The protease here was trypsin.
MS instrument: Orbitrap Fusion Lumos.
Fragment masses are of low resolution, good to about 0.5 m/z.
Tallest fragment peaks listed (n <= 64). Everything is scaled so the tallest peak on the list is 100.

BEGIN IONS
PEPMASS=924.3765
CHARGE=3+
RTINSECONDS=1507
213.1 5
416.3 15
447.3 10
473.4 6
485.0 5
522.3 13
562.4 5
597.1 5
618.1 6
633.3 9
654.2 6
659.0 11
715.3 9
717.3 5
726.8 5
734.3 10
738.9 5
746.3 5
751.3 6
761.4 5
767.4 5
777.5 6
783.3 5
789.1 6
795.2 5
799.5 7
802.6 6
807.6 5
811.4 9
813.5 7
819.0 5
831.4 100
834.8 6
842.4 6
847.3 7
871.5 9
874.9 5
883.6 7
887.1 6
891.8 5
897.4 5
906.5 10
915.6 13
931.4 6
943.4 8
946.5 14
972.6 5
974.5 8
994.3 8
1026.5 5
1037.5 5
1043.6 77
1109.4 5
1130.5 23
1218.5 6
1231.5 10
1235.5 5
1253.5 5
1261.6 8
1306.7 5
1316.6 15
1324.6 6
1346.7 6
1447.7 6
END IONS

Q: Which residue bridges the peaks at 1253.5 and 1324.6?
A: Spacing 71.1 -> alanine (A), residue mass 71.0.

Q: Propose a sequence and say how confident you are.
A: FGGSATDDNEDSGATDTSPDPTADASGGR 0.99

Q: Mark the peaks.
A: 416.3 [y9^2], 447.3 [y5], 522.3 [y11^2], 633.3 [y7], 715.3 [y15-18^2], 717.3 [y8-17], 734.3 [y8], 751.3 [b8], 831.4 [y9], 847.3 [b9-18], 946.5 [y10], 994.3 [b10], 1026.5 [y11-17], 1043.6 [y11], 1109.4 [b11], 1130.5 [y12], 1231.5 [y13], 1235.5 [b13-18], 1253.5 [b13], 1261.6 [b27-18^2], 1324.6 [b14], 1346.7 [y14], 1447.7 [y15]

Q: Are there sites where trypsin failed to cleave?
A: None present.

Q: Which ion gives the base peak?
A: m/z 831.4 represents y9, namely the last 9 residues (PTADASGGR), charge 1+.

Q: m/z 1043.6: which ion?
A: The peak at m/z 1043.6 is assigned to y11, which represents the last 11 residues (PDPTADASGGR), charge 1+.

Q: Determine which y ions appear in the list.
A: y5, y7, y8, y9, y10, y11, y12, y13, y14 and y15.